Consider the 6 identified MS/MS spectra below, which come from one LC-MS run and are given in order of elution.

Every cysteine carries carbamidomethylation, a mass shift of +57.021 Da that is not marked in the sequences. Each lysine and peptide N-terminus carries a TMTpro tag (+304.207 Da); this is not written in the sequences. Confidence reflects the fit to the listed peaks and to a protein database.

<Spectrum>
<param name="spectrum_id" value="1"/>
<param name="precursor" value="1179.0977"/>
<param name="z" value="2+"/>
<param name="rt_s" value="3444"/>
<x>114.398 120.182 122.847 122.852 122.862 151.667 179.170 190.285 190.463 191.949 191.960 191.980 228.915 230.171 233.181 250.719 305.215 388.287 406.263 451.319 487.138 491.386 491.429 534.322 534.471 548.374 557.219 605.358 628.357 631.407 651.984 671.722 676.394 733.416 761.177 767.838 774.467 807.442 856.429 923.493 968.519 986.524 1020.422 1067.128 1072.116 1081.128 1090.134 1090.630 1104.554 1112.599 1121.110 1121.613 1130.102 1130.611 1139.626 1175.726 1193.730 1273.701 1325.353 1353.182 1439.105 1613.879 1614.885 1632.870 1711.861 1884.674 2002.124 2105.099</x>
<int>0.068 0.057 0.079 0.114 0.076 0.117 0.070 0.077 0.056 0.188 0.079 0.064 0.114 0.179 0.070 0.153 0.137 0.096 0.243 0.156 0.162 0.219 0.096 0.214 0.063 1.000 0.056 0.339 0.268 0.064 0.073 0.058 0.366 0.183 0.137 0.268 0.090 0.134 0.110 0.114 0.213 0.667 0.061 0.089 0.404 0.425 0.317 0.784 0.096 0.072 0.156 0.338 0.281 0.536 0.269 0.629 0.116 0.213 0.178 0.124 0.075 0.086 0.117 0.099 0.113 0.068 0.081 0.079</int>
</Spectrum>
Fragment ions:
305.215 → cleaved tag
406.263 → b1
451.319 → y1
534.322 → b2
548.374 → y2
605.358 → b3
631.407 → y3-H3PO4
676.394 → b4
733.416 → b5
856.429 → b14-H3PO4 2+
923.493 → y5
986.524 → b8-H3PO4
1130.102 → prec-H3PO4 2+
1130.611 → prec-H3PO4 2+ isotope
1175.726 → y8-H3PO4
1273.701 → y8
1711.861 → b14-H3PO4
Candidates, best first:
#1 TQAAGPSS(+79.97)PPRPPT(+79.97)PK | 95%
Theoretical neutral mass: 2356.1839 Da
Share of listed intensity explained: 42%

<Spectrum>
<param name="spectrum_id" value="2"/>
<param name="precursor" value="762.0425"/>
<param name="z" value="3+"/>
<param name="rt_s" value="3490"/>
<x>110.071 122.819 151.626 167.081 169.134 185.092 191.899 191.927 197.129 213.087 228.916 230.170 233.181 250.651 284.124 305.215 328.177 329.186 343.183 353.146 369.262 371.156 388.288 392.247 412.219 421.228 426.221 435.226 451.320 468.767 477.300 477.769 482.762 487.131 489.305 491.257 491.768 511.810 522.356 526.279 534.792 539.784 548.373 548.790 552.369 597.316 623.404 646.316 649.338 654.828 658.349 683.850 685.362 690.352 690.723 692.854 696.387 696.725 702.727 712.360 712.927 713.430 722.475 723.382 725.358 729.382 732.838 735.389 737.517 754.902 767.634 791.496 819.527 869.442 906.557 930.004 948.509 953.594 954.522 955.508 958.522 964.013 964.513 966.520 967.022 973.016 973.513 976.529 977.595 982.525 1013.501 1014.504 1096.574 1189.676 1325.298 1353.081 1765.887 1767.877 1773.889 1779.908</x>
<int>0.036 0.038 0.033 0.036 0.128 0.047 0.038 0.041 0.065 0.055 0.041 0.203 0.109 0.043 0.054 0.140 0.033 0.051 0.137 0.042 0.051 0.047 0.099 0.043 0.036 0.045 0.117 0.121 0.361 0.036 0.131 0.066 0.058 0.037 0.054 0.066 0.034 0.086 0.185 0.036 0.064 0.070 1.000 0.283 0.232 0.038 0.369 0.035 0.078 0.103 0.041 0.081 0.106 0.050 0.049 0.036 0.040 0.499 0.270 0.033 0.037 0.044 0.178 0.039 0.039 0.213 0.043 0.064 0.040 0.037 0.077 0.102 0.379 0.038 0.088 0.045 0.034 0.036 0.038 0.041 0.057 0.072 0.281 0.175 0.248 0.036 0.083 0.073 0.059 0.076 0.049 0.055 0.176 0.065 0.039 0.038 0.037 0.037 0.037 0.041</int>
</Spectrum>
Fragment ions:
305.215 → cleaved tag
369.262 → b1 2+
451.320 → y1
477.300 → b3 2+
511.810 → b4-H3PO4 2+
552.369 → y2
649.338 → b6-H3PO4 2+
722.475 → y4
729.382 → prec-H3PO4 3+
732.838 → b7-H3PO4 2+
737.517 → b1
791.496 → y5-H3PO4
953.594 → b3
Candidates, best first:
#1 KTDS(+79.97)CDS(+79.97)GITK | 99%
Theoretical neutral mass: 2283.1041 Da
Share of listed intensity explained: 17%

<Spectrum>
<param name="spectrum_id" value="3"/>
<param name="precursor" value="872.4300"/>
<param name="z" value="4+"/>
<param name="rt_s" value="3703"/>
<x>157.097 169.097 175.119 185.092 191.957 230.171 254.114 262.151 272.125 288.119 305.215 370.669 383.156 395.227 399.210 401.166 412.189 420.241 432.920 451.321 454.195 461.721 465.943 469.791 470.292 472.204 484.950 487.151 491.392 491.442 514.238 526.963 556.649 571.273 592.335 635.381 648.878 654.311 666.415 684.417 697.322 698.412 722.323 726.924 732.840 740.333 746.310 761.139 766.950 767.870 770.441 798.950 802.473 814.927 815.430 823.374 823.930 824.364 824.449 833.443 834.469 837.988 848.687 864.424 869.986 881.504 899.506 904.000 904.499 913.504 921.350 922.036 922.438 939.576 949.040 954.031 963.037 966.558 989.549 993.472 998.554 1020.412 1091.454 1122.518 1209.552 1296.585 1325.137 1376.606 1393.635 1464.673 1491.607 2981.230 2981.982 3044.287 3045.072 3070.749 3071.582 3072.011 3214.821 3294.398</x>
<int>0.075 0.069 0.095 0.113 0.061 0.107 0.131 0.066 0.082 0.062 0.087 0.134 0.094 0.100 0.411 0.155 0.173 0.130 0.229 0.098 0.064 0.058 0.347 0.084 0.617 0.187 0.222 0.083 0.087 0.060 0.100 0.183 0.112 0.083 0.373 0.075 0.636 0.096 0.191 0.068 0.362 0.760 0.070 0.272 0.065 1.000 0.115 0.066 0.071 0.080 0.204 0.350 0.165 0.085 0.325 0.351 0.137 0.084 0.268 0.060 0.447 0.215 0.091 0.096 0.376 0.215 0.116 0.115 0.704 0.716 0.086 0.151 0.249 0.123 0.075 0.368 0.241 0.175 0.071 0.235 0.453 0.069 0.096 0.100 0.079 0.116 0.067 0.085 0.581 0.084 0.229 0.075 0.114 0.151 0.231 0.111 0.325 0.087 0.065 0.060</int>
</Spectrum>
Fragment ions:
157.097 → internal VG
169.097 → internal AP
175.119 → y1
185.092 → internal PS
254.114 → internal PSS-H2O
262.151 → y2
272.125 → internal PSS
288.119 → internal SEA
305.215 → cleaved tag
370.669 → y6 2+
399.210 → y3
401.166 → internal PSSE
412.189 → y7-H3PO4 2+
420.241 → b1
461.721 → y8-H3PO4 2+
470.292 → b3 2+
472.204 → internal PSSEA
514.238 → y4
571.273 → internal PSSEAV
592.335 → b5 2+
648.878 → b6 2+
697.322 → y13-H3PO4 2+
698.412 → b7 2+
722.323 → y6-H2O
726.924 → b8 2+
732.840 → y14-H3PO4 2+
740.333 → y6
746.310 → y13 2+
770.441 → b9 2+
798.950 → b10 2+
823.374 → y7-H3PO4
834.469 → b11 2+
869.986 → b12 2+
904.499 → b13-H2O 2+
913.504 → b13 2+
921.350 → y7
922.438 → y8-H3PO4
939.576 → b3
954.031 → b14-H2O 2+
963.037 → b14 2+
989.549 → b15-H2O 2+
993.472 → y9-H3PO4
998.554 → b15 2+
1020.412 → y8
1091.454 → y9
1122.518 → y10-H3PO4
1209.552 → y11-H3PO4
1296.585 → y12-H3PO4
1393.635 → y13-H3PO4
1464.673 → y14-H3PO4
1491.607 → y13
Candidates, best first:
#1 DSKPM(+15.99)LVGSGAASVAPSSEAVT(+79.97)PEDHSR | 99%
Theoretical neutral mass: 3485.6995 Da
Share of listed intensity explained: 67%

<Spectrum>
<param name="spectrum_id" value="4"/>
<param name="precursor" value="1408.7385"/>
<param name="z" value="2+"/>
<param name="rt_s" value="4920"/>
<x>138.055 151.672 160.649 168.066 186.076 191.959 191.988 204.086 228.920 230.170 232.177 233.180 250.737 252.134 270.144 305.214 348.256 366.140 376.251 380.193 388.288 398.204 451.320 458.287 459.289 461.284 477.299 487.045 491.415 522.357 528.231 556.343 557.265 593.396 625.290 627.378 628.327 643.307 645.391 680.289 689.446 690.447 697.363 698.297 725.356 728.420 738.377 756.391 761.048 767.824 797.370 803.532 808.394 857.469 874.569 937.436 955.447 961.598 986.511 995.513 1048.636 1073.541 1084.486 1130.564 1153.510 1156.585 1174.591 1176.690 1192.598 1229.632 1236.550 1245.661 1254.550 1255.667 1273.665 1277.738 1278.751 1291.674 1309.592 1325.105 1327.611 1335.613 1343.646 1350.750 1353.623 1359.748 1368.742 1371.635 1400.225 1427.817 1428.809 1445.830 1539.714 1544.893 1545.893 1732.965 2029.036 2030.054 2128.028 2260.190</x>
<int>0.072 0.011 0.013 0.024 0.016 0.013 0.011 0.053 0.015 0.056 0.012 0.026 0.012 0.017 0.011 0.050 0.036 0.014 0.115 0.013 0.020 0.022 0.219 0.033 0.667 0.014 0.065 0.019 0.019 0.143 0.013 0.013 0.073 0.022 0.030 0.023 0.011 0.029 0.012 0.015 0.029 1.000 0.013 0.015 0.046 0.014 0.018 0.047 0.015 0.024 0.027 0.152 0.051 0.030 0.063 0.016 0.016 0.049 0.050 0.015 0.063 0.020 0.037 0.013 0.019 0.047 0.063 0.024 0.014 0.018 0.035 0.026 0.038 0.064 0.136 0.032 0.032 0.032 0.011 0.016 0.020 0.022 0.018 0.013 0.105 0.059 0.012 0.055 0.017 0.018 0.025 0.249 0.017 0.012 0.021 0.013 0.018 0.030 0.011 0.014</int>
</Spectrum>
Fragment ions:
252.134 → internal PAT-H2O
270.144 → internal PAT
305.214 → cleaved tag
348.256 → a1
376.251 → b1
398.204 → internal PATQ
451.320 → y1
459.289 → b2-H3PO4
522.357 → y2
528.231 → internal PATEE
556.343 → b3-H3PO4
557.265 → b2
593.396 → y3
627.378 → b4-H3PO4
690.447 → y4
697.363 → a4
725.356 → b4
728.420 → b5-H3PO4
803.532 → y5
808.394 → b5-H2O
857.469 → b6-H3PO4
874.569 → y6
937.436 → b6-H2O
955.447 → b6
961.598 → y7
986.511 → b7-H3PO4
1048.636 → y8
1073.541 → b8-H3PO4
1084.486 → b7
1153.510 → b8-H2O
1174.591 → b9-H3PO4
1176.690 → y9
1254.550 → b9-H2O
1273.665 → b10-H3PO4
1277.738 → y10
1278.751 → y10 isotope
1343.646 → a10
1353.623 → b10-H2O
1359.748 → prec-H3PO4 2+
1371.635 → b10
1400.225 → prec-NH3 2+
1427.817 → y12-H2O
1428.809 → y12-NH3
1445.830 → y12
1539.714 → b12
1544.893 → y13
1545.893 → y13 isotope
1732.965 → y15
2029.036 → b18-H3PO4
2030.054 → b18-H3PO4 isotope
2260.190 → y20
Candidates, best first:
#1 AT(+79.97)PATEESTVPATQSSALPAAK | 99%
Theoretical neutral mass: 2815.4502 Da
Share of listed intensity explained: 78%

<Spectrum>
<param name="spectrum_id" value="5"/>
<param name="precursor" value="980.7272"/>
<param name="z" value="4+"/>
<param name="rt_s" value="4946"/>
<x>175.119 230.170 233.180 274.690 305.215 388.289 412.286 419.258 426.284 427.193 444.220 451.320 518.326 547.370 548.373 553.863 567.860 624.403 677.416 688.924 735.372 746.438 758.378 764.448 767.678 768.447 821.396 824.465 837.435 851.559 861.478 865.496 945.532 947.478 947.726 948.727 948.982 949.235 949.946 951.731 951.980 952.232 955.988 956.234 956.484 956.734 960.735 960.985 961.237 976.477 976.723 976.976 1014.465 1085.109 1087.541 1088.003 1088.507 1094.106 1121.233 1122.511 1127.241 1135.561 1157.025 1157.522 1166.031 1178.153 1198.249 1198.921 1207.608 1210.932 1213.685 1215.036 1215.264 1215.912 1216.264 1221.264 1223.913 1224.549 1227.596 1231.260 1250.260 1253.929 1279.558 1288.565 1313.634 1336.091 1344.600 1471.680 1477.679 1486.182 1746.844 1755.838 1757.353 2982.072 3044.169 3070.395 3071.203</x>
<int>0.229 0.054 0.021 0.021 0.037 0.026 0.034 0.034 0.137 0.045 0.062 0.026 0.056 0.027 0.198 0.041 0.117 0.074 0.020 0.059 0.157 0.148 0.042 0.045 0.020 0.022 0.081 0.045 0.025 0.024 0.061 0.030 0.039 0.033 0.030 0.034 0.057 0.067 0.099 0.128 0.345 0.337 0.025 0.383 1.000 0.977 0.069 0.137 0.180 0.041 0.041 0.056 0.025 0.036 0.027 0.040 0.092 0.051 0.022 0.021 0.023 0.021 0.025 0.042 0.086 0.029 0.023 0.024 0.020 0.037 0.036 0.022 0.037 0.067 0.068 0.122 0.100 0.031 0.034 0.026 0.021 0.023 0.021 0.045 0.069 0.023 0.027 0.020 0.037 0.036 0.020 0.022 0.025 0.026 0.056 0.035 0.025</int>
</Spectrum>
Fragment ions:
175.119 → y1
305.215 → cleaved tag
419.258 → b1
426.284 → b2 2+
427.193 → y4-NH3
444.220 → y4
518.326 → b4 2+
567.860 → b5 2+
624.403 → b6 2+
688.924 → b7 2+
735.372 → y13 2+
746.438 → b8 2+
758.378 → y7
821.396 → y15 2+
824.465 → b10-H3PO4 2+
851.559 → b2
949.946 → y18 2+
956.234 → prec-H3PO4 4+
956.484 → prec-H3PO4 4+ isotope
956.734 → prec-H3PO4 4+ 2nd isotope
976.477 → prec-NH3 4+
976.723 → prec-NH3 4+ isotope
976.976 → prec-NH3 4+ 2nd isotope
1014.465 → y19 2+
1087.541 → y10
1088.003 → y20 2+
1088.507 → y20 2+ isotope
1122.511 → y21-H3PO4 2+
1166.031 → y22-H3PO4 2+
1210.932 → b28 3+
1313.634 → y12
1344.600 → y25-H3PO4 2+
1486.182 → y28-H3PO4 2+
Candidates, best first:
#1 NKPSVLEDSS(+79.97)FEGAEGDRPEVTESINPGDR | 90%
#2 NKPSVLEDS(+79.97)SFEGAEGDRPEVTESINPGDR | 10%
Theoretical neutral mass: 3918.8770 Da
Share of listed intensity explained: 56%

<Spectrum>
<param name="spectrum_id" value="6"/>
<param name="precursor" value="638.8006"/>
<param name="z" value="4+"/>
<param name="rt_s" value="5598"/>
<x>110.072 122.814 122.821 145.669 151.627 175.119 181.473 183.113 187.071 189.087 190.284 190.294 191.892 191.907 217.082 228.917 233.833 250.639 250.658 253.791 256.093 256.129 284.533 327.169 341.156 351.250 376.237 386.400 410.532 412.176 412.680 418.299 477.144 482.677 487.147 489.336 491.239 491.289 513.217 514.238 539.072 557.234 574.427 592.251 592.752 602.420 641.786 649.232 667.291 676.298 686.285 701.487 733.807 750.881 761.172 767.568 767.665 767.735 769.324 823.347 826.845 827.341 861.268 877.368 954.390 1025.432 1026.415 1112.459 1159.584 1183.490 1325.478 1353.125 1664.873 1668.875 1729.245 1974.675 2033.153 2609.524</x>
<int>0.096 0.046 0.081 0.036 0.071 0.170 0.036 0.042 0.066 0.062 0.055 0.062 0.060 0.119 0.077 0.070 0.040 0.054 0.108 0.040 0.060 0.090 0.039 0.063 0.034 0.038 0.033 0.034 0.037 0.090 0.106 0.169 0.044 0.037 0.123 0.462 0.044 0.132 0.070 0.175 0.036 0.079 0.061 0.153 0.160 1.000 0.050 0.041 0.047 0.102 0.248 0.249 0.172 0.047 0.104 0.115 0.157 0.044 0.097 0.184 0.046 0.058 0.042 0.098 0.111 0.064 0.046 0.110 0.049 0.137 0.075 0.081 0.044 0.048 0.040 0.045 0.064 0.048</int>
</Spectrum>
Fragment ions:
110.072 → imm(H)
175.119 → y1
187.071 → internal DA
189.087 → internal TD-CO
217.082 → internal TD
412.176 → y7 2+
418.299 → b1
489.336 → b2
513.217 → y9 2+
514.238 → y4
574.427 → a3
592.251 → y11 2+
592.752 → y11 2+ isotope
602.420 → b3
641.786 → y12 2+
676.298 → y13-H3PO4 2+
686.285 → y6
701.487 → b4
733.807 → y14-H3PO4 2+
769.324 → y15-H3PO4 2+
823.347 → y7
826.845 → y16-H3PO4 2+
827.341 → y16-H3PO4 2+ isotope
877.368 → y17-H3PO4 2+
954.390 → y8
1025.432 → y9
1112.459 → y10
1183.490 → y11
Candidates, best first:
#1 LALVTDADS(+79.97)VASAMHGDSHDR | 99%
Theoretical neutral mass: 2551.1699 Da
Share of listed intensity explained: 60%

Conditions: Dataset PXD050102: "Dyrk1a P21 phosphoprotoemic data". The sample analysed here came from Mus musculus. Sample conditions: material: whole brain; time: postnatal day 21; extract: phosphopeptide immunoaffinity enrichment. For digestion, trypsin was used. Fragmentation by HCD; spectra measured on Orbitrap Fusion.